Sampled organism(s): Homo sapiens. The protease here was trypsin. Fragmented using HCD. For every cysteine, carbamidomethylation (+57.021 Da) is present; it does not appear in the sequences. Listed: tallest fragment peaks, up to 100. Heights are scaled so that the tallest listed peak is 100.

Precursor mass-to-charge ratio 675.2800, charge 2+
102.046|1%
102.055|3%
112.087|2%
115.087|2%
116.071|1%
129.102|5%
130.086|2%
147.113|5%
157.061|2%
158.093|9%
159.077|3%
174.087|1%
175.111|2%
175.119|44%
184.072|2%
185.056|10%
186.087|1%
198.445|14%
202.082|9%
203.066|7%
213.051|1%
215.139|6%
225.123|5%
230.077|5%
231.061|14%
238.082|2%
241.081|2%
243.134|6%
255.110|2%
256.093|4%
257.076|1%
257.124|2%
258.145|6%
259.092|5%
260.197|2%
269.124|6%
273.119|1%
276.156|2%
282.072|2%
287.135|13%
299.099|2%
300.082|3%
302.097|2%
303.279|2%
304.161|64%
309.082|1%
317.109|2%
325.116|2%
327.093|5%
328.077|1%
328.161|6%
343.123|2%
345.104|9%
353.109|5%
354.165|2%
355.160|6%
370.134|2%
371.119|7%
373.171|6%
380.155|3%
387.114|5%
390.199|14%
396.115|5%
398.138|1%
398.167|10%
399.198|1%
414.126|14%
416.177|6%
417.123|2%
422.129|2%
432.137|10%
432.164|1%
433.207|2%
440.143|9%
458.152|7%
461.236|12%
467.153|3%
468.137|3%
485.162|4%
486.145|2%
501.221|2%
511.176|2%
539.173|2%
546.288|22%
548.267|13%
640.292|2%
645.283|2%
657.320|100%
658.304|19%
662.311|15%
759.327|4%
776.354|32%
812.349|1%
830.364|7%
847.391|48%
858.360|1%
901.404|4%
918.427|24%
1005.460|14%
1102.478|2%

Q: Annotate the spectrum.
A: {"imm(E)": 102.06, "y1-H2O": 129.10, "y1-NH3": 130.09, "y1": 147.11, "a2": 203.07, "b2-H2O": 213.05, "b2": 231.06, "NSA-H2O internal": 255.11, "AAN internal": 257.12, "y2-H2O": 258.15, "NSA internal": 273.12, "y2": 276.16, "a3": 317.11, "b3-H2O": 327.09, "b3-NH3": 328.08, "b3": 345.10, "y3-NH3": 373.17, "y3": 390.20, "b4-H2O": 414.13, "b4": 432.14, "y4": 461.24, "b5-H2O": 485.16, "b5-NH3": 486.15, "y5": 548.27, "y6-NH3": 645.28, "y6": 662.31, "y7-NH3": 759.33, "y7": 776.35, "y8-NH3": 830.36, "y8": 847.39, "y9-NH3": 901.40, "y9": 918.43, "y10": 1005.46, "y11-NH3": 1102.48}

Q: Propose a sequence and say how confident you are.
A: DDNSAANNSANEK 99%

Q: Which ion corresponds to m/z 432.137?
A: The peak at m/z 432.137 comes from b4, that is, the first 4 residues (DDNS), charge 1+.